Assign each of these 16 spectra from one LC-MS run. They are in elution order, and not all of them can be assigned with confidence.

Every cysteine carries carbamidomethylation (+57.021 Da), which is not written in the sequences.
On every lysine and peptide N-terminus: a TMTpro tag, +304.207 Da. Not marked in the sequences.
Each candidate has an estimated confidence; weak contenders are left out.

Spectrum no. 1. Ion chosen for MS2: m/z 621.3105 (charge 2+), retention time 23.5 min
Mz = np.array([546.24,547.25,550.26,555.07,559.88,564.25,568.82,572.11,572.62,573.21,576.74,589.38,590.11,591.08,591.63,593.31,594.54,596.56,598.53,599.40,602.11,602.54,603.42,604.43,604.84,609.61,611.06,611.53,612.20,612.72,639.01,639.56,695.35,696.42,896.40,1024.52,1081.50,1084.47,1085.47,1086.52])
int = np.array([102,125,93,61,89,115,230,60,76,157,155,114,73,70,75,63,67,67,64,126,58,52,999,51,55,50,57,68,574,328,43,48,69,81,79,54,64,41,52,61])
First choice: not identified
Neutral mass: 1240.606 Da

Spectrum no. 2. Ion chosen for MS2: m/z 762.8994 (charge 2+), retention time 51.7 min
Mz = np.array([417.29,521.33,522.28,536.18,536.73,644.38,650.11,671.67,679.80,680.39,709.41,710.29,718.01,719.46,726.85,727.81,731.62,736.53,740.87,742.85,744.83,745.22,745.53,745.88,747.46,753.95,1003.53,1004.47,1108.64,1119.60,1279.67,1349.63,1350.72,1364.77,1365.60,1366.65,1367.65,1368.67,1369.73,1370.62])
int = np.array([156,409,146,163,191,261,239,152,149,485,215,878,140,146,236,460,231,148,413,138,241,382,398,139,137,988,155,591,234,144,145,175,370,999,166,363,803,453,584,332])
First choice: TDEQVTELER at M+1 (confidence 35%); alternatively something unlisted (confidence 65%)
Neutral mass: 1523.784 Da (M+1 peak)
Annotation: 417.29 [y3]; 1003.53 [y8]; 521.33 [b2]; 650.11 [b3]; 1349.63 [b9]; 522.28 [b2 iso1]

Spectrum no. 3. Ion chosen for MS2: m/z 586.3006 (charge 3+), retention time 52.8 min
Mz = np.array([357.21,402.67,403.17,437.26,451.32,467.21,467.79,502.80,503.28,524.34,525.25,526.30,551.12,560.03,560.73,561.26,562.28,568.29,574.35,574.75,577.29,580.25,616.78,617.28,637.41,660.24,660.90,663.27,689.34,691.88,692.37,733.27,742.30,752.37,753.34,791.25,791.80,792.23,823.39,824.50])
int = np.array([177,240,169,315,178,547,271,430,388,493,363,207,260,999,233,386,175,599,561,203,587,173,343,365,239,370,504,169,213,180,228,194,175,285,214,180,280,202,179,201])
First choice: GAQQDEADLSYVR at M+1 (confidence 99%)
Modified residues: only the fixed ones
Calculated monoisotopic mass: 1754.8760 Da
Protein match: AmfC protein (KY5_3781c, A0A291QAR6)
Neutral mass: 1755.880 Da (M+1 peak)
Annotation: 437.26 [y3]; 524.34 [y4]; 637.41 [y5]; 752.37 [y6]; 823.39 [y7]; 689.34 [b4]; 467.21 [b6++]; 502.80 [b7++]; 560.73 [b8++]; 617.28 [b9++]; 660.24 [b10++]; 742.30 [b11++]; 580.25 [precursor-H2O+++]

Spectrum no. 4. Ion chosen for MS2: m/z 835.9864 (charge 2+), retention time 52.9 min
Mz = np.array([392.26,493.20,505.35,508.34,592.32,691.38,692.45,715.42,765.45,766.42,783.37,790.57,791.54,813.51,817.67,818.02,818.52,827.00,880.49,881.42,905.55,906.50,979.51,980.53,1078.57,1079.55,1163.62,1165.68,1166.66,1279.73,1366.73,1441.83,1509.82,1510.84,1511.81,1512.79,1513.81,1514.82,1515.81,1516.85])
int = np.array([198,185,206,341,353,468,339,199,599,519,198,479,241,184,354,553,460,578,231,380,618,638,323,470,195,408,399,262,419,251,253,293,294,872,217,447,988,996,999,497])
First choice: STVVVDEQGK at M+1 (confidence 98%)
Modified residues: only the fixed ones
Calculated monoisotopic mass: 1668.9543 Da
Protein match: thioredoxin-dependent peroxiredoxin (KY5_3035, A0A291Q9A3)
Neutral mass: 1669.958 Da (M+1 peak)
Annotation: 508.34 [y2]; 765.45 [y4]; 880.49 [y5]; 979.51 [y6]; 1078.57 [y7]; 392.26 [b1]; 493.20 [b2]; 592.32 [b3]; 691.38 [b4]; 790.57 [b5]; 905.55 [b6]; 791.54 [b5 iso1]

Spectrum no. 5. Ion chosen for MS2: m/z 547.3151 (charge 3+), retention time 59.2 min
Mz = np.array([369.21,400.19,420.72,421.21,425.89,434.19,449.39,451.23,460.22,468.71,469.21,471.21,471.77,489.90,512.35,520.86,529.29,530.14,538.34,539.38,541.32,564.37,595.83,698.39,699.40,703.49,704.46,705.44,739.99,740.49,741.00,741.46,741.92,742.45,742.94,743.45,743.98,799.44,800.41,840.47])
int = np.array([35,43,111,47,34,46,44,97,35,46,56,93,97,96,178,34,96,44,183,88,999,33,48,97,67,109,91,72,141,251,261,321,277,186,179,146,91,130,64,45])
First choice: VWLHTCSK at M+1 (confidence 99%)
Modified residues: only the fixed ones
Calculated monoisotopic mass: 1637.9209 Da
Neutral mass: 1638.923 Da (M+1 peak)
Annotation: 451.23 [y1]; 538.34 [y2]; 698.39 [y3]; 799.44 [y4]; 400.19 [y4++]; 468.71 [y5++]; 703.49 [b3]; 840.47 [b4]; 420.72 [b4++]; 471.77 [b5++]; 541.32 [precursor-H2O+++]; 539.38 [y2 iso1]; 800.41 [y4 iso1]

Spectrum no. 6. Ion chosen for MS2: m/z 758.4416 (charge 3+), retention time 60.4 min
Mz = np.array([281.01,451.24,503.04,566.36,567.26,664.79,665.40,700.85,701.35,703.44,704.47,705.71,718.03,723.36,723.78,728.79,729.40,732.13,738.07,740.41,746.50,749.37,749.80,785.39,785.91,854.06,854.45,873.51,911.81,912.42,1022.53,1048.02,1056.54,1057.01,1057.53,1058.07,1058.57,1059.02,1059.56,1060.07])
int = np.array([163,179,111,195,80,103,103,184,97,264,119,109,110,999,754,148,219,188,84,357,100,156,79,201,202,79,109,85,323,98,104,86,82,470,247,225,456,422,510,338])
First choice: YKAEVEAGLHDK at M+1 (confidence 99%)
Modified residues: only the fixed ones
Calculated monoisotopic mass: 2271.3045 Da
Protein match: site-specific DNA-methyltransferase (adenine-specific) (KY5_6035, A0A291QHY2)
Neutral mass: 2272.303 Da (M+1 peak)
Annotation: 451.24 [y1]; 566.36 [y2]; 703.44 [y3]; 873.51 [y5]; 664.79 [b6++]; 700.85 [b7++]; 729.40 [b8++]; 785.91 [b9++]; 854.45 [b10++]; 911.81 [b11++]; 1056.54 [y7-NH3]; 567.26 [y2 iso1]; 704.47 [y3 iso1]

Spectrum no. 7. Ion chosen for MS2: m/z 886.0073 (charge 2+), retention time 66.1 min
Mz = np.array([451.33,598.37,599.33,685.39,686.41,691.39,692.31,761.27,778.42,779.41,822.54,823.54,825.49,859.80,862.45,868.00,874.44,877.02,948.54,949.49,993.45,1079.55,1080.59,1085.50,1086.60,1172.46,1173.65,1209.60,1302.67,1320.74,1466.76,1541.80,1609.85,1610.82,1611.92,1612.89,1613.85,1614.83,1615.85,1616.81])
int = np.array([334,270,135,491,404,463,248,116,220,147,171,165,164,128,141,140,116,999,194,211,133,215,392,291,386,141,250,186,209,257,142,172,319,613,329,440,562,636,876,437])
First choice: GSLESIGHSFK at M+1 (confidence 99%)
Modified residues: only the fixed ones
Calculated monoisotopic mass: 1768.9969 Da
Protein match: Glutathione hydrolase proenzyme (KY5_6696, A0A291QJS0)
Neutral mass: 1770.000 Da (M+1 peak)
Annotation: 451.33 [y1]; 598.37 [y2]; 685.39 [y3]; 822.54 [y4]; 1079.55 [y7]; 691.39 [b4]; 778.42 [b5]; 948.54 [b7]; 1085.50 [b8]; 862.45 [y5-NH3]; 599.33 [y2 iso1]; 692.31 [b4 iso1]

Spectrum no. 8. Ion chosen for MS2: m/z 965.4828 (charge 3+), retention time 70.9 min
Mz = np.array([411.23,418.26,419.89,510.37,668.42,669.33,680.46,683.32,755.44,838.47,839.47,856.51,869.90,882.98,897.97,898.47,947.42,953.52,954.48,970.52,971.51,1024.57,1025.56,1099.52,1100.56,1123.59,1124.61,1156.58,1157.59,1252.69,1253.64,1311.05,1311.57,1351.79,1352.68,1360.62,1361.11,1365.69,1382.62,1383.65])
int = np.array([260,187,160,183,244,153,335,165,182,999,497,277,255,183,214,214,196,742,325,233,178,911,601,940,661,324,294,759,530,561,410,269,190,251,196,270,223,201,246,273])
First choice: ISYSTNEGPECVEVADGTGLVHVR at M+1 (confidence 95%)
Modified residues: only the fixed ones
Calculated monoisotopic mass: 2892.4248 Da
Protein match: DUF397 domain-containing protein (KY5_6036c, A0A291QHU3)
Neutral mass: 2893.427 Da (M+1 peak)
Annotation: 411.23 [y3]; 510.37 [y4]; 680.46 [y6]; 838.47 [y8]; 419.89 [y8++]; 953.52 [y9]; 1024.57 [y10]; 1123.59 [y11]; 1252.69 [y12]; 1351.79 [y13]; 869.90 [y16++]; 897.97 [y17++]; 418.26 [b1]; 668.42 [b3]; 755.44 [b4]; 856.51 [b5]; 970.52 [b6]; 1099.52 [b7]; 1156.58 [b8]; 1382.62 [b10]; 1311.05 [b22++]; 1360.62 [b23++]; 1365.69 [b10-NH3]; 839.47 [y8 iso1]; 954.48 [y9 iso1]; 971.51 [b6 iso1]; 1025.56 [y10 iso1]; 1100.56 [b7 iso1]; 1157.59 [b8 iso1]; 1352.68 [y13 iso1]

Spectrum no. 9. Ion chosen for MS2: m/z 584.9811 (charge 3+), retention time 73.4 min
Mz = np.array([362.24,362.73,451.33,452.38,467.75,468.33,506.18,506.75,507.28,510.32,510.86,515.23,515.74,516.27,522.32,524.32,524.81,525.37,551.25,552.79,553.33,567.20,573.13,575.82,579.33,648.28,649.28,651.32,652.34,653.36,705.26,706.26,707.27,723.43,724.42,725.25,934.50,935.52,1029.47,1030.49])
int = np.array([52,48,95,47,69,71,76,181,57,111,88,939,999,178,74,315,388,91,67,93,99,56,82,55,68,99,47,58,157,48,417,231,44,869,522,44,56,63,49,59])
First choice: SFLAPNIGSDVDGR at M+1 (confidence 85%); alternatively something unlisted (confidence 15%)
Modified residues: only the fixed ones
Calculated monoisotopic mass: 1750.9175 Da
Protein match: Alpha-1,2-mannosidase (KY5_7375, A0A291QLQ2)
Neutral mass: 1751.921 Da (M+1 peak)
Annotation: 648.28 [y6]; 705.26 [y7]; 1029.47 [y10]; 515.23 [y10++]; 652.34 [b3]; 723.43 [b4]; 934.50 [b6]; 524.81 [b7++]; 552.79 [b8++]; 649.28 [y6 iso1]; 653.36 [b3 iso1]; 706.26 [y7 iso1]; 724.42 [b4 iso1]

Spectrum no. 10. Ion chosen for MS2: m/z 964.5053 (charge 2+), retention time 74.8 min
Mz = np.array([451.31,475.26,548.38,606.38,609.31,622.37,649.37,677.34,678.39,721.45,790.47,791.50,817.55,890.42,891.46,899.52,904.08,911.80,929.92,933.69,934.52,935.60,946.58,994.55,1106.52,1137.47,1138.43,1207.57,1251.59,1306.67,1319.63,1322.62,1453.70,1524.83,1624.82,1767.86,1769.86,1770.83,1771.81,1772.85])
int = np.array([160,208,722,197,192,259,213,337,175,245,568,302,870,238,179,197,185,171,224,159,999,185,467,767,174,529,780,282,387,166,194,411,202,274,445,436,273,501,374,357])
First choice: STLALPVEYTEDER at M+1 (confidence 60%); alternatively something unlisted (confidence 40%)
Neutral mass: 1926.996 Da (M+1 peak)
Annotation: 548.38 [y4]; 1137.47 [y9]; 606.38 [b3]; 677.34 [b4]; 790.47 [b5]; 475.26 [b2-H2O]; 649.37 [a4 or y5]; 678.39 [b4 iso1]; 791.50 [b5 iso1]

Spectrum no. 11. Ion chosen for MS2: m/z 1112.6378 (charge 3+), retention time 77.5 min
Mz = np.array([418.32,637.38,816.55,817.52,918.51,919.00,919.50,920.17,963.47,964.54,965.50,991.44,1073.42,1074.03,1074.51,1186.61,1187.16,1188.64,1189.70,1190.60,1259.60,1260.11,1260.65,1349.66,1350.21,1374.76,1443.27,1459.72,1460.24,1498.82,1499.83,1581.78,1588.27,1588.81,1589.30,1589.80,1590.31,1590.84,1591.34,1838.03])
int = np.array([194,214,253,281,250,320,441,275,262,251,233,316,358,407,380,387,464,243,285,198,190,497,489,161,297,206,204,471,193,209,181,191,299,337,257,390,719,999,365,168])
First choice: IAVLDTGVDATHPDLKDQVVGEK at M+3 (confidence 90%)
Modified residues: only the fixed ones
Calculated monoisotopic mass: 3331.8809 Da
Protein match: Peptidase S8/S53 domain-containing protein (KY5_5080, A0A291QEW0)
Neutral mass: 3334.892 Da (M+3 peak)
Annotation: 637.38 [y3]; 963.47 [y6]; 919.00 [y11++]; 1073.42 [y14++]; 418.32 [b1]; 816.55 [b5]; 1188.64 [b9]; 817.52 [y5-H2O]; 1259.60 [b10 or y18++]

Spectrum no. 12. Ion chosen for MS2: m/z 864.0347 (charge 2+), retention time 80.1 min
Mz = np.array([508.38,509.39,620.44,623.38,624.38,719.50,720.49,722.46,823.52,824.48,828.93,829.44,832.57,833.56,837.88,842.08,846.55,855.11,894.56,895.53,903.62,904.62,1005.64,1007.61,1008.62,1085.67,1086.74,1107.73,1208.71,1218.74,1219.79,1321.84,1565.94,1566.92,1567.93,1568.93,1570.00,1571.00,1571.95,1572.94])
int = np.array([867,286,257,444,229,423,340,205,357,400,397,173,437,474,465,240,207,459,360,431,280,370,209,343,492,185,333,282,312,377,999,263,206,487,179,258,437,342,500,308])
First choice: TLTVIATVDGK at M+1 (confidence 99%)
Modified residues: only the fixed ones
Calculated monoisotopic mass: 1725.0533 Da
Protein match: TldE/PmbA family protein, Actinobacterial subgroup (KY5_1722, A0A291Q4N7)
Neutral mass: 1726.055 Da (M+1 peak)
Annotation: 508.38 [y2]; 623.38 [y3]; 722.46 [y4]; 823.52 [y5]; 894.56 [y6]; 1007.61 [y7]; 620.44 [b3]; 719.50 [b4]; 832.57 [b5]; 903.62 [b6]; 1218.74 [b9]; 1085.67 [b8-H2O]; 509.39 [y2 iso1]; 624.38 [y3 iso1]

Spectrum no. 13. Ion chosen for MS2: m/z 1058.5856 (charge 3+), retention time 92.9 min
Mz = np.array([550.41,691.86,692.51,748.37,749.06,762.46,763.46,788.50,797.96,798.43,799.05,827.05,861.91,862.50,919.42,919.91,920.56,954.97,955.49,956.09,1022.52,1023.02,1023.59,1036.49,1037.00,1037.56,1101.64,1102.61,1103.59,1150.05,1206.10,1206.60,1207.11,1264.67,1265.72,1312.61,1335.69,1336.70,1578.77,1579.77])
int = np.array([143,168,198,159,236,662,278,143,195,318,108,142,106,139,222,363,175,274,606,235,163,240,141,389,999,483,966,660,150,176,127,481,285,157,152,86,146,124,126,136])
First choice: AILADAGLTHDLVGADAYPEIPDVK at M+1 (confidence 99%)
Modified residues: only the fixed ones
Calculated monoisotopic mass: 3171.7313 Da
Protein match: dITP/XTP pyrophosphatase (KY5_3039c, A0A291Q987)
Neutral mass: 3172.735 Da (M+1 peak)
Annotation: 550.41 [y2]; 762.46 [y4]; 1101.64 [y7]; 1264.67 [y8]; 1335.69 [y9]; 1578.77 [y12]; 1022.52 [y16++]; 788.50 [b5]; 691.86 [b11++]; 748.37 [b12++]; 798.43 [b13++]; 861.91 [b15++]; 919.91 [b16++]; 955.49 [b17++]; 1037.00 [b18++]; 1150.05 [b20++]; 1206.60 [b21++]; 1312.61 [b23++]; 763.46 [y4 iso1]; 1102.61 [y7 iso1]; 1265.72 [y8 iso1]; 1336.70 [y9 iso1]; 1579.77 [y12 iso1]

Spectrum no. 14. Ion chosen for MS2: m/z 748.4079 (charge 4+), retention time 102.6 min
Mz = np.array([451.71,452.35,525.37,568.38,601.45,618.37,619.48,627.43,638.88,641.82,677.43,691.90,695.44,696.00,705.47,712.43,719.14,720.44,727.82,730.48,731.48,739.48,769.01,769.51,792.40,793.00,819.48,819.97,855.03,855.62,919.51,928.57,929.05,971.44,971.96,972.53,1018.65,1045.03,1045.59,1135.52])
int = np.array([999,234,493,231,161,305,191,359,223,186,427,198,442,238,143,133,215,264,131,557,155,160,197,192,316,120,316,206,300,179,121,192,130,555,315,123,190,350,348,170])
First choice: AEISADN[Deamidated]EFATFINLFPTKPR (confidence 90%)
Modified residues: deamidation on N7
Calculated monoisotopic mass: 2989.6046 Da
Protein match: Antibiotic biosynthesis monooxygenase domain protein (KY5_6673, A0A291QJ06)
Neutral mass: 2989.602 Da
Annotation: 525.37 [y6++]; 638.88 [y8++]; 695.44 [y9++]; 769.01 [y10++]; 819.48 [y11++]; 855.03 [y12++]; 928.57 [y13++]; 618.37 [b3]; 705.47 [b4]; 1135.52 [b8]; 677.43 [b10++]; 727.82 [b11++]; 971.44 [b15++]; 1045.03 [b16++]; 719.14 [b11-H2O++]

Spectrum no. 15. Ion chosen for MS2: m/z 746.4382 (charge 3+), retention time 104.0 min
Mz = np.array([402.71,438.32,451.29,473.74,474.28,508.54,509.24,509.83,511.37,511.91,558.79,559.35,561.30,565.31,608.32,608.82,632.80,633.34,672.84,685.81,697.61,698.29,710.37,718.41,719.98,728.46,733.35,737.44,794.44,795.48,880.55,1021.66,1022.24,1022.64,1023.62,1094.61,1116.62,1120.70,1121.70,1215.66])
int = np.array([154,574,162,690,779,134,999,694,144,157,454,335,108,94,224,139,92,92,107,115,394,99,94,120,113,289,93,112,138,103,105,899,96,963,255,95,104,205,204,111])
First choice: EDALAAAAVVPTLLTALHR at M+1 (confidence 60%); alternatively something unlisted (confidence 40%)
Neutral mass: 2236.293 Da (M+1 peak)
Annotation: 710.37 [y6]; 1021.66 [y9]; 511.37 [y9++]; 1120.70 [y10]; 561.30 [y10++]; 733.35 [b4]; 473.74 [b7++]; 509.24 [b8++]; 1116.62 [b9]; 558.79 [b9++]; 1215.66 [b10]; 608.32 [b10++]; 1022.64 [b18-H2O++]

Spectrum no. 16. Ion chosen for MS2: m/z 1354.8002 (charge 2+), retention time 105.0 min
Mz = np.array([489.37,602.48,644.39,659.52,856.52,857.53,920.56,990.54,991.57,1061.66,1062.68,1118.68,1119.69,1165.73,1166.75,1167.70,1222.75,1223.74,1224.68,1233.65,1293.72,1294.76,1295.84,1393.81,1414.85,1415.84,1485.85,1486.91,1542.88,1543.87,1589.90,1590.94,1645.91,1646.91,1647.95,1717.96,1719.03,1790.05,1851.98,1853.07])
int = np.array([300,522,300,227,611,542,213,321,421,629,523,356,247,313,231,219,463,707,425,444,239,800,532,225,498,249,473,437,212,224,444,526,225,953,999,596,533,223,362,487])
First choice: ALIGPYAAGPVVAGPIVPDLLAATR at M+2 (confidence 90%)
Modified residues: only the fixed ones
Calculated monoisotopic mass: 2705.5805 Da
Protein match: Regulator of polyketide synthase expression (KY5_2464, A0A291Q7A4)
Neutral mass: 2707.586 Da (M+2 peak)
Annotation: 644.39 [y6]; 856.52 [y8]; 1165.73 [y11]; 1222.75 [y12]; 1293.72 [y13]; 1645.91 [y17]; 489.37 [b2]; 602.48 [b3]; 659.52 [b4]; 990.54 [b7]; 1061.66 [b8]; 1118.68 [b9]; 1062.68 [b8 iso1]; 1119.69 [b9 iso1]; 1166.75 [y11 iso1]

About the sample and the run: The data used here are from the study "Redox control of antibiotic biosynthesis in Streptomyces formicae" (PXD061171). Organism: Streptomyces formicae. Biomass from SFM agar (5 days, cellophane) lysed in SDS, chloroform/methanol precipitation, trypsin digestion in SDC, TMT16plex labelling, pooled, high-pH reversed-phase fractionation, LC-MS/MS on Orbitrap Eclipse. The peptides result from digestion with trypsin. Acquisition: CID on Orbitrap Eclipse. Fragments were measured at unit resolution, so match them within 0.5 m/z.